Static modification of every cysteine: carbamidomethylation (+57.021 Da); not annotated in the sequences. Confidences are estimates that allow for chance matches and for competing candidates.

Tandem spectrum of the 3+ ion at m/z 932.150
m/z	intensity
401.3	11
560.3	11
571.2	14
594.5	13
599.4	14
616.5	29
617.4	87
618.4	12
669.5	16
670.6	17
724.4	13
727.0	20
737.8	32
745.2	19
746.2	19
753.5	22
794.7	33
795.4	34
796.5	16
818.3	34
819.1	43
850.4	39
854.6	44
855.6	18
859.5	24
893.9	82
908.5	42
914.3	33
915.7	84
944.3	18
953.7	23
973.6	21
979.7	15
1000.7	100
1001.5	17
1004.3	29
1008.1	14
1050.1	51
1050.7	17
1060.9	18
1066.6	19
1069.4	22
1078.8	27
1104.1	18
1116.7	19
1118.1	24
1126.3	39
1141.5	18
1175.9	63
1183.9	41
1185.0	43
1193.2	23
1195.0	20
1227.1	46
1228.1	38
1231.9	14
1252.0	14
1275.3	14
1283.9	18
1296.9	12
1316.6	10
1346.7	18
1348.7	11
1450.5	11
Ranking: {"DSEIDK(+8)VLGLELGADDYVTK(+8)PFSTR(+10)": "confident, 99%"}
Calculated monoisotopic mass: 2793.4283 Da
Intensity explained: 53%
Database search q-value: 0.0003
Annotation: b5 at 560.3; y5-H2O at 599.4; y10^2+ at 616.5; y5 at 617.4; y5 13C at 618.4; b20^3+ at 727.0; y13^2+ at 737.8; y6 at 753.5; y14^2+ at 794.7; b7 at 795.4; b7 13C at 796.5; y7 at 854.6; y7 13C at 855.6; y24^3+ at 893.9; b8 at 908.5; y16^2+ at 915.7; y17^2+ at 944.3; y8 at 953.7; y18^2+ at 1000.7; y19^2+ at 1050.1; b10 at 1078.8; y9 at 1116.7; y20^2+ at 1118.1; y21^2+ at 1175.9; y23^2+ or b24-H2O^2+ at 1296.9; y11 at 1346.7

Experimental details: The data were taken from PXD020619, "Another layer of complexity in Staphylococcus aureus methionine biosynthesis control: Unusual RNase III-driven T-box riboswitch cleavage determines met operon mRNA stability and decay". The sample was taken from Staphylococcus aureus subsp. aureus str. Newman. The study examines how a T-box riboswitch and RNase III/RNase J-mediated RNA decay control the methionine biosynthesis operon metICFE-mdh in Staphylococcus aureus. For proteomics, bacteria grown in chemically defined medium without methionine were given methionine and sampled over time, both for label-free protein quantification and for protein half-life determination by a SILAC-style heavy/light arginine and lysine medium switch. Sample conditions: strain: Newman; material: cells; medium: chemically defined medium without methionine; treatment: methionine addition after methionine deprivation; dose: 10 mM methionine. Proteolytic enzyme: trypsin. Fragment masses are of low resolution, good to about 0.5 m/z.